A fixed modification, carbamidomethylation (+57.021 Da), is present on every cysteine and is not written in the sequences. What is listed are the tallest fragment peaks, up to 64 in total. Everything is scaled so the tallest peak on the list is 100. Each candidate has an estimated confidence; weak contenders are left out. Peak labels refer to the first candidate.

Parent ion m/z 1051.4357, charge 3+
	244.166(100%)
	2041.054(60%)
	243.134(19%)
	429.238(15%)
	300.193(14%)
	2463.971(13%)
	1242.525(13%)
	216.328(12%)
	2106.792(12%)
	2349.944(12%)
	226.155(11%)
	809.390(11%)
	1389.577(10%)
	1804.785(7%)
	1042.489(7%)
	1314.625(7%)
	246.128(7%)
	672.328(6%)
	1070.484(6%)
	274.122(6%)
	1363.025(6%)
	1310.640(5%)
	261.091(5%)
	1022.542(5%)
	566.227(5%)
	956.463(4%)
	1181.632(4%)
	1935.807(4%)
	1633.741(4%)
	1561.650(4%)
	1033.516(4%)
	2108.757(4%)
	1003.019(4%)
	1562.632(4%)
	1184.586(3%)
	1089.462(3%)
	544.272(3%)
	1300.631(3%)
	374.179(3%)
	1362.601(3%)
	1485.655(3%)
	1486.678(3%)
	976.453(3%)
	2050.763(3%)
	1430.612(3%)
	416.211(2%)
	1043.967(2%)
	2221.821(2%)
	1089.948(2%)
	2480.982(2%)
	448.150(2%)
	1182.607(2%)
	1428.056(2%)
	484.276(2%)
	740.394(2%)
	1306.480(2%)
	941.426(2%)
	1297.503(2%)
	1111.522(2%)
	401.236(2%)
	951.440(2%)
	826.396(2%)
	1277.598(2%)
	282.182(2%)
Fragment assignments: 244.17 y2, 243.13 int(IE), 429.24 b4, 300.19 b3, 2463.97 y22, 2349.94 y21, 226.16 y2-H2O, 809.39 y7, 1804.79 y16, 672.33 y6, 261.09 int(EM), 956.46 y8, 1184.59 y10, 1089.46 y19++, 544.27 y5, 1485.66 y13, 416.21 y4, 2480.98 b22, 282.18 b3-H2O
First choice: SVIEMENGDDEEGDFGDEDLFHQQGDPK (0.99)
Modifications: none | Formula: C131H190N34O55S | Mass error: +0.5 ppm | Explained intensity: 49% | Bond coverage: 14 of 27 | Source protein: Lamin-B2 (lmnb2, B3DFN3) | Location: 546-573 | Organism: Danio rerio | Order not fixed by the main ion series: S1-I3, M5-E6, G8-D9, D10-E12, G13-F15, G16-E18, D19-L20, G25-D26, P27-K28

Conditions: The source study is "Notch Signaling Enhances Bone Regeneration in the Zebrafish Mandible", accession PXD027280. Species of origin: Danio rerio. The study asks how Notch signaling affects bone regeneration after mandibular injury in zebrafish, using pharmacological Notch inhibition and conditional transgenic Notch stimulation. Proteomics of the regenerating mandible tissue was used to examine how Notch shapes the metabolic landscape of the callus. Sample conditions: material: regenerating mandible tissue. Proteins were subjected to digestion with trypsin. Acquisition instrument: Q Exactive HF. Fragment peaks have been charge-reduced to 1+ wherever their charge could be determined.